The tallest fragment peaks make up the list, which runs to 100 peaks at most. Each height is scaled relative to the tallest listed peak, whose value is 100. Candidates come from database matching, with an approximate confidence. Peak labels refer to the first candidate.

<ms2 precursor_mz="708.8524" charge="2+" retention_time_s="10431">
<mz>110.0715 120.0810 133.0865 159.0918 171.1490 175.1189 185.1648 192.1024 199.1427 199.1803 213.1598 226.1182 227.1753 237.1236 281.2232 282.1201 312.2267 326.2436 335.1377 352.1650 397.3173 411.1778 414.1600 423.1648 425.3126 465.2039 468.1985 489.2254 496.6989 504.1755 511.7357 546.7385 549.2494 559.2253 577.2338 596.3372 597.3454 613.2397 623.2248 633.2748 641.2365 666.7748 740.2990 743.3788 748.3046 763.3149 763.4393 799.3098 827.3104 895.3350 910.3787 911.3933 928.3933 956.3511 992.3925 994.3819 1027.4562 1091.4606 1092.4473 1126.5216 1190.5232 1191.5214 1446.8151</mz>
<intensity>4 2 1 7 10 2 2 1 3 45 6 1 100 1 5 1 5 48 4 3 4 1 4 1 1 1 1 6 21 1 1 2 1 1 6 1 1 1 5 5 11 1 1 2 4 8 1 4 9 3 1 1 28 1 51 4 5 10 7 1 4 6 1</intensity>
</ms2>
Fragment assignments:
y2	352.17
y3	489.23
y5	633.27
y6	748.30
y7	895.34
y8	992.39
y8++	496.70
y9	1091.46
y10	1190.52
b2	227.18
b3	326.24
b4	425.31
y8-CH4SO	928.39
y9-CH4SO	1027.46
a2	199.18
a4	397.32
int(VV-CO)	171.15
int(LV-CO)	185.16
int(VV)	199.14
int(LV)	213.16
int(GSH)	282.12
int(LVV)	312.23
int(SHW)	411.18
int(GSHW)	468.20
int(PM(+15.99)DGS)	504.18
int(PM(+15.99)DGSH)	641.24
immonium H	110.07
immonium F	120.08
immonium W	159.09
y10 iso1	1191.52
Proposed peptide: LLVVPM(+15.99)DGSHWF (confidence 99%)
Monoisotopic mass: 1415.6908 Da
Precursor mass error: -0.4 ppm
Matched intensity: 82%
Precursor neutral mass: 1415.690 Da
Order not fixed by the main ion series: G8-S9, W11-F12

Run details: The biological source of the sample is Homo sapiens. Conditions of this sample: method: Q Exactive, LC-MS/MS. Fragmentation | HCD.